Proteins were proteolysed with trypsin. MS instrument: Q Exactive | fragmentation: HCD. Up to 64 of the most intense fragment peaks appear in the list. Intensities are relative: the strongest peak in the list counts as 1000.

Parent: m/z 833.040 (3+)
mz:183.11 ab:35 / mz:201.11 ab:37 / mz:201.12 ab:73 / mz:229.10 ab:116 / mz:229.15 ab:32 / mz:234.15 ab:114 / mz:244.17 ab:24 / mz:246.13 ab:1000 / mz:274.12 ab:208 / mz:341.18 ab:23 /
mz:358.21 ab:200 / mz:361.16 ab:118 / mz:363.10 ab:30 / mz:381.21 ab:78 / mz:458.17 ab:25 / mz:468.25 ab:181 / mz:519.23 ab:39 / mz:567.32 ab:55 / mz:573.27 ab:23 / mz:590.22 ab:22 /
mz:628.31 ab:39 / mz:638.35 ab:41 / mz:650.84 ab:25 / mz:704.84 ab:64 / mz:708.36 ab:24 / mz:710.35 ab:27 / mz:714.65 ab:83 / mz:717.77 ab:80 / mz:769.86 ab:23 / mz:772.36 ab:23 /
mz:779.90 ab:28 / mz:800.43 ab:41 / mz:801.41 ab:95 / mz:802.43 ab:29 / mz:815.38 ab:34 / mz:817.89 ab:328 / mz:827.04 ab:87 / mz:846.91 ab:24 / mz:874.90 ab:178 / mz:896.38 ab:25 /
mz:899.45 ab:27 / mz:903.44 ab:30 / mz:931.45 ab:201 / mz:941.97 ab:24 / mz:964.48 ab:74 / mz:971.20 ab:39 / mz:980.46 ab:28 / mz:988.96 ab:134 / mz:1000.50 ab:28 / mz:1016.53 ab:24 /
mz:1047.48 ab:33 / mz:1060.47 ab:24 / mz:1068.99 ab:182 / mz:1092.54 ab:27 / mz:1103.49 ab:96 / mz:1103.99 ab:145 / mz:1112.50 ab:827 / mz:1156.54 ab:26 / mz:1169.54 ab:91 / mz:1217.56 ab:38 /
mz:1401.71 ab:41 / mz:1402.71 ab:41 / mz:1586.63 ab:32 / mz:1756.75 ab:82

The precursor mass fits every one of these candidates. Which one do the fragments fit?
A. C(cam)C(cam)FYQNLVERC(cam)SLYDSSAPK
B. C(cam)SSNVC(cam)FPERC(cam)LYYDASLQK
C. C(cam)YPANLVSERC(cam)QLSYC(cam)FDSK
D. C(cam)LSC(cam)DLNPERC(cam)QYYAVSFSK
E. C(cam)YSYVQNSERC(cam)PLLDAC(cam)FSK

D, namely C(cam)LSC(cam)DLNPERC(cam)QYYAVSFSK.

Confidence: 99%
Assigned peaks: 246.13 [a2], 1112.50 [y18²⁺], 817.89 [y13²⁺], 274.12 [b2], 931.45 [y15²⁺], 1068.99 [y17²⁺], 468.25 [y4], 874.90 [y14²⁺], 1103.99 [y18-NH3²⁺], 988.96 [y16²⁺], 361.16 [b3], 234.15 [y2], 1103.49 [y18-H2O²⁺], 801.41 [y7], 827.04 [precursor-H2O³⁺], 381.21 [y3], 964.48 [y8], 201.12 [internal-LS], 704.84 [y11²⁺], 567.32 [y5], 638.35 [y6], 183.11 [internal-LS-H2O], 363.10 [internal-SC(cam)D], 980.46 [y16-NH3²⁺], 1092.54 [y9], 1060.47 [y17-NH3²⁺]